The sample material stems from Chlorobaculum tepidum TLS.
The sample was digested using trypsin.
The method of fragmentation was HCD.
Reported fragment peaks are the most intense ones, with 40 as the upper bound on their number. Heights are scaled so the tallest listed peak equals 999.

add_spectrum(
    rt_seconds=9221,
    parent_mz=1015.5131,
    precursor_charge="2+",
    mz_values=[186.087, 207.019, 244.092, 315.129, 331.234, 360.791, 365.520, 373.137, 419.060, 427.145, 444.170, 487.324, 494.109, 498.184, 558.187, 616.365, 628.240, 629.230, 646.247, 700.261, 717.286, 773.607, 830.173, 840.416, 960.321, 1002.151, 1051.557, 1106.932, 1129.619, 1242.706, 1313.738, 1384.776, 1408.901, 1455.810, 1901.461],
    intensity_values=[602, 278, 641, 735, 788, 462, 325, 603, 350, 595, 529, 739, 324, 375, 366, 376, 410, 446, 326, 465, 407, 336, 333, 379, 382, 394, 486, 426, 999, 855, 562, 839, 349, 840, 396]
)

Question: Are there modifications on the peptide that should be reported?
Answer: None.

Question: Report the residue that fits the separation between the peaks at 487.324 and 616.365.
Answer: The two peaks differ by 129.041; this matches glutamate (E), residue mass 129.043.

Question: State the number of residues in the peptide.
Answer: 20 residues in total.

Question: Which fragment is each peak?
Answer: 331.23 = y3 +ALK, 487.32 = y5 +GV, 616.37 = y6 +E, 1129.62 = y11, 1242.71 = y12 +I, 1313.74 = y13 +A, 1384.78 = y14 +A, 1455.81 = y15 +A, 186.09 = b2 +AN, 315.13 = b3 +E, 444.17 = b4 +E, 646.25 = b6 +MA, 717.29 = b7 +A, 427.15 = b4-NH3, 558.19 = b5-NH3, 628.24 = b6-H2O, 700.26 = b7-NH3, 244.09 = NE internal, 373.14 = NEE internal

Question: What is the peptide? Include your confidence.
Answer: ANEEMAAAINSALQEGVALK, 99%

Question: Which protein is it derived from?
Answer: magnesium chelatase (CT1955, H2VFJ5), residues 841 to 860.

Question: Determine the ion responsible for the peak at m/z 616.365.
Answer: m/z 616.365: y6, the last 6 residues (EGVALK), charge 1+.

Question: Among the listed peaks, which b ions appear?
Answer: b2, b3, b4, b6 and b7.